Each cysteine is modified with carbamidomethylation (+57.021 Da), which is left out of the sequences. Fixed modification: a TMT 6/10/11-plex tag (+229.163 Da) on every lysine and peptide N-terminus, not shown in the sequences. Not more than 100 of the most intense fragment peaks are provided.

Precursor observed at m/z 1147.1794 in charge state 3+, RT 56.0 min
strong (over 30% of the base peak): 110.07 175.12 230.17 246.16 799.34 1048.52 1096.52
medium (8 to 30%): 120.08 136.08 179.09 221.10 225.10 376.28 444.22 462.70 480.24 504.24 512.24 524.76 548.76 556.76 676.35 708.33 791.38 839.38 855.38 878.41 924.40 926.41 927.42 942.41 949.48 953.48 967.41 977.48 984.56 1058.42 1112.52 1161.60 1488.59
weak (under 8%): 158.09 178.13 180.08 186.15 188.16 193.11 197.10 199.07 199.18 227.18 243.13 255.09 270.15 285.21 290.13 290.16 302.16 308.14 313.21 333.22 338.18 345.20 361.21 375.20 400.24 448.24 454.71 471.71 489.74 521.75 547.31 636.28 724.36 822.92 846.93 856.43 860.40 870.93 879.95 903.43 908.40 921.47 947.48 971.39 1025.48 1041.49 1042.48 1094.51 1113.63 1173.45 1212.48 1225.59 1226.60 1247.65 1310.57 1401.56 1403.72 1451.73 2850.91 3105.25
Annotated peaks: 175.12 [y_1 +R], 246.16 [y_2 +A], 375.20 [y_3 +E], 636.28 [y_5 +TC], 799.34 [y_6 +Y], 971.39 [y_8 +GD], 1058.42 [y_9 +S], 1173.45 [y_10 +D], 1401.56 [y_12 +VE], 1488.59 [y_13 +S], 855.38 [b_5], 942.41 [b_6 +S], 1041.49 [b_7 +V], 1112.52 [b_8 +A], 1225.59 [b_9 +I], 158.09 [y_1-NH3], 400.24 [b_2-CH4SO], 547.31 [b_3-CH4SO], 676.35 [b_4-CH4SO], 791.38 [b_5-CH4SO], 878.41 [b_6-CH4SO], 924.40 [b_6-H2O], 977.48 [b_7-CH4SO], 1048.52 [b_8-CH4SO], 1094.51 [b_8-H2O], 1161.60 [b_9-CH4SO], 1403.72 [b_11-CH4SO], 338.18 [internal-HSL], 110.07 [H immonium], 120.08 [F immonium], 136.08 [Y immonium], 230.17 [intact tag], 1226.60 [b_9 isotope]
Candidates:
- M(ox)SFEDSVAILEM(ox)HSLSVEDSGDYTCEAR - weak, 60%
- MSFEDSVAILEM(ox)H(ox)SLSVEDSGDYTCEAR - very weak, 35%
Positional isomers that this scan does not fully resolve.
Protein match: Titin (Ttn, A2ASS6) | Position in protein: 8242-8269 | Protein's organism: Mus musculus | Measured neutral mass: 3438.516 Da

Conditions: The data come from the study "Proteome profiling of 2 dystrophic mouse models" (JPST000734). Derived from Mus musculus. Recorded for this sample: strain: C57BL/6 background; material: tibialis anterior muscle; health: mixed: healthy and Duchenne muscular dystrophy models; time: 80 weeks of age; multiplexed genotypes: wild type, mdx, mdx52 (3 mice each); fraction: IEF fraction 09. Digestion: trypsin. Spectra from Q Exactive, fragmentation method HCD.